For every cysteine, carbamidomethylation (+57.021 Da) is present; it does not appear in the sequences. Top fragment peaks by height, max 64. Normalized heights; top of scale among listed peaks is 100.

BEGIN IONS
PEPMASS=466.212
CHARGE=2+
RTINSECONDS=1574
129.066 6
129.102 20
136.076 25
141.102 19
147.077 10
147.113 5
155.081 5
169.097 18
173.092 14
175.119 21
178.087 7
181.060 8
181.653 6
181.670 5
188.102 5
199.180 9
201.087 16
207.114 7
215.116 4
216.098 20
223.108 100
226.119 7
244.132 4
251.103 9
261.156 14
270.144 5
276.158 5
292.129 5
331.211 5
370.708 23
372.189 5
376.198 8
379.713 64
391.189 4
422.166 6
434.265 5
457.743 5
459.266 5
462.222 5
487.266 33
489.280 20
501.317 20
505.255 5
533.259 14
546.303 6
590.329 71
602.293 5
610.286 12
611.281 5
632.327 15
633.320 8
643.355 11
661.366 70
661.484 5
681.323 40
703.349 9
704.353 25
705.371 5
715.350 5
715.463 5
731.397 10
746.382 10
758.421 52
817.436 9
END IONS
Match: SYAGYENK
Match probability: 55%
Measured neutral mass: 930.409 Da
Marked peaks:
223.108 a2
681.323 y6
136.076 immonium Y
129.102 y1-H2O
261.156 y2
610.286 y5
251.103 b2
292.129 internal YAG
372.189 y3-H2O
147.113 y1
244.132 y2-NH3

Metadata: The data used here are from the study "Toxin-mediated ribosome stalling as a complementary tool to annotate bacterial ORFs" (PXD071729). The sample was obtained from Mycobacterium tuberculosis H37Rv. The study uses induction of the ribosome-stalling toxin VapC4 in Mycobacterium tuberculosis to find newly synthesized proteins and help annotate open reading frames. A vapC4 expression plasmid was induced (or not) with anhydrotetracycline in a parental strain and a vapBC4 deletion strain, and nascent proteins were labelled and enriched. Proteins were subjected to digestion with trypsin. The data come from Orbitrap Eclipse.